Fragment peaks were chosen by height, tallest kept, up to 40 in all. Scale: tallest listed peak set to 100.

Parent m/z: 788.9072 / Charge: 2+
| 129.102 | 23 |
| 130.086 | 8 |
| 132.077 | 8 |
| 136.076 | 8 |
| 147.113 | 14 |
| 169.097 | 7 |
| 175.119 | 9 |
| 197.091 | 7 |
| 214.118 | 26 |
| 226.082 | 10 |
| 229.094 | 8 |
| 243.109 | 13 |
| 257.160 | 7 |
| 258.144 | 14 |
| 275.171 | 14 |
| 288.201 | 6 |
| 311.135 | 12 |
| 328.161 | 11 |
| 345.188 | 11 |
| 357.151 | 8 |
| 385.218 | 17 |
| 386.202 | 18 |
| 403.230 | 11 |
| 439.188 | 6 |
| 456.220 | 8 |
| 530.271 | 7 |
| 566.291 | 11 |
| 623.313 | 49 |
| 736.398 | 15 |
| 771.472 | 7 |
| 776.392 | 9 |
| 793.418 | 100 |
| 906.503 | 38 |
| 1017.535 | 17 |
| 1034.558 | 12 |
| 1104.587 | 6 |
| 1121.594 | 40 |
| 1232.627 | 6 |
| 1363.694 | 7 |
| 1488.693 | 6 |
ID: VNNQSQIGLGYQQK - 99%
Error: -0.4 ppm; Matched intensity: 87%; Bond coverage: 12 of 13; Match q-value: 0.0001; Precursor neutral mass: 1575.800 Da; Order not fixed by the main ion series: V1-N2
Fragment annotation: 129.102 is y1-H2O; 130.086 is y1-NH3; 136.076 is immonium Y; 147.113 is y1; 197.091 is b2-NH3; 214.118 is b2; 229.094 is internal NN; 243.109 is internal NQ; 257.160 is y2-H2O; 258.144 is y2-NH3; 275.171 is y2; 311.135 is b3-NH3; 328.161 is b3; 357.151 is internal NNQ; 385.218 is y3-H2O; 386.202 is y3-NH3; 403.230 is y3; 439.188 is b4-NH3; 456.220 is b4; 566.291 is y4; 623.313 is y5; 736.398 is y6; 776.392 is y7-NH3; 793.418 is y7; 906.503 is y8; 1017.535 is y9-NH3; 1034.558 is y9; 1121.594 is y10; 1232.627 is y11-NH3; 1363.694 is y12

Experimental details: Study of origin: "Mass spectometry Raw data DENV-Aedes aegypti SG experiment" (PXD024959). The study covers Aedes aegypti and Dengue virus. Protein digestion was performed with trypsin.